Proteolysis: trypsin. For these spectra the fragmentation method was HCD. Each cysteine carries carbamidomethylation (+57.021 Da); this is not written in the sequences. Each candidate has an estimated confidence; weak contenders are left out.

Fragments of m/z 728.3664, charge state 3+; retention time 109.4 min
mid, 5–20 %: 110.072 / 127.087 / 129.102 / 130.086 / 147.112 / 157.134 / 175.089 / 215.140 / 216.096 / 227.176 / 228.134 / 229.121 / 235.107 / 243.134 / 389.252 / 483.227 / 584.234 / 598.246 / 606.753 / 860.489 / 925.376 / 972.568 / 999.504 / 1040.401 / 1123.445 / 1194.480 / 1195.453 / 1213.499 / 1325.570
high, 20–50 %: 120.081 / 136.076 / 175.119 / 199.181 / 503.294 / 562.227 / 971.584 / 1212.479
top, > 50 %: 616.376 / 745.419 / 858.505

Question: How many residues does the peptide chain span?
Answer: 19 residues in total.

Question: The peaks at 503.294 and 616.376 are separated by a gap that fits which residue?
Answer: A difference of 113.082 is observed; it matches leucine or isoleucine (L/I), residue mass 113.084.

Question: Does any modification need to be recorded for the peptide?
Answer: Nope.

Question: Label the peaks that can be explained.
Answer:
175.119	y1
389.252	y3
503.294	y4
616.376	y5
745.419	y6
858.505	y7
971.584	y8
925.376	b8
1040.401	b9
1212.479	b11
606.753	b11²⁺
1325.570	b12
1123.445	b10-H2O
562.227	b10-H2O²⁺
1194.480	b11-H2O
1195.453	b11-NH3
598.246	b11-NH3²⁺
175.089	a2
199.181	internal-LL-CO
215.140	internal-TL
216.096	internal-NT
227.176	internal-LL
228.134	internal-LN
243.134	internal-LE
110.072	imm H

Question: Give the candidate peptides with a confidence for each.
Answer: AMENNHDLDTALLELNTLR (99%)

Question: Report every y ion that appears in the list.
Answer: y1, y3, y4, y5, y6, y7 and y8.

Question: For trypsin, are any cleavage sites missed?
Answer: It has none.